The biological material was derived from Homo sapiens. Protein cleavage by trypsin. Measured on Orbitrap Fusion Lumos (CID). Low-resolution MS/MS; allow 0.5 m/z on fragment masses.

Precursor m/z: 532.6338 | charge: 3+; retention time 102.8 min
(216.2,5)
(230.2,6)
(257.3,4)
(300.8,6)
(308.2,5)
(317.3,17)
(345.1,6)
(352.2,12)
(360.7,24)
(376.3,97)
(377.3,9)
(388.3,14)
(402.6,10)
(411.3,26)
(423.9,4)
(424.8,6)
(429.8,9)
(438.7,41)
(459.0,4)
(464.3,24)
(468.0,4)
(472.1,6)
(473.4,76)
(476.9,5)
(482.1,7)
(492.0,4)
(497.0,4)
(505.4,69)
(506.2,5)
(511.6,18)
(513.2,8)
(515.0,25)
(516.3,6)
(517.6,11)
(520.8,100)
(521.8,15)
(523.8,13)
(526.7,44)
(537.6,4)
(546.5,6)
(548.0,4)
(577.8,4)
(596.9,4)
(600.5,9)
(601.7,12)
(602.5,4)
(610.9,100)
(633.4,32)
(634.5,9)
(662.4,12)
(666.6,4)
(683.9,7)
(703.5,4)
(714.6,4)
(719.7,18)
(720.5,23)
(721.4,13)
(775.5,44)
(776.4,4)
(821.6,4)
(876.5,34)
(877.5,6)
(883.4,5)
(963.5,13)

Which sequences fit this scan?
[TMT6plex]-MGPFLTSQEK[TMT6plex] (near certain, 99%)

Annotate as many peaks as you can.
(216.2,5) n/a
(230.2,6) n/a
(257.3,4) n/a
(300.8,6) n/a
(308.2,5) n/a
(317.3,17) y3++
(345.1,6) n/a
(352.2,12) n/a
(360.7,24) y4++
(376.3,97) y1
(377.3,9) y1 iso1
(388.3,14) b5++
(402.6,10) n/a
(411.3,26) y5++
(423.9,4) n/a
(424.8,6) n/a
(429.8,9) b6-H2O++
(438.7,41) b6++
(459.0,4) n/a
(464.3,24) n/a
(468.0,4) y6++
(472.1,6) n/a
(473.4,76) b7-H2O++
(476.9,5) n/a
(482.1,7) n/a
(492.0,4) n/a
(497.0,4) n/a
(505.4,69) y2
(506.2,5) y2 iso1
(511.6,18) n/a
(513.2,8) n/a
(515.0,25) n/a
(516.3,6) n/a
(517.6,11) n/a
(520.8,100) n/a
(521.8,15) n/a
(523.8,13) n/a
(526.7,44) precursor-H2O+++
(537.6,4) n/a
(546.5,6) b8++
(548.0,4) n/a
(577.8,4) n/a
(596.9,4) n/a
(600.5,9) n/a
(601.7,12) n/a
(602.5,4) n/a
(610.9,100) b9++
(633.4,32) y3
(634.5,9) y3 iso1
(662.4,12) b4
(666.6,4) n/a
(683.9,7) n/a
(703.5,4) n/a
(714.6,4) n/a
(719.7,18) n/a
(720.5,23) y4
(721.4,13) y4 iso1
(775.5,44) b5
(776.4,4) b5 iso1
(821.6,4) y5
(876.5,34) b6
(877.5,6) b6 iso1
(883.4,5) n/a
(963.5,13) b7

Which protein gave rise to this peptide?
eIF-2-alpha kinase GCN2 (EIF2AK4, Q9P2K8), residues 321 to 330.

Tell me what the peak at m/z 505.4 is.
The ion at m/z 505.4 is y2, corresponding to the last 2 residues (EK), charge 1+.

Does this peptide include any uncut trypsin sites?
No missed sites.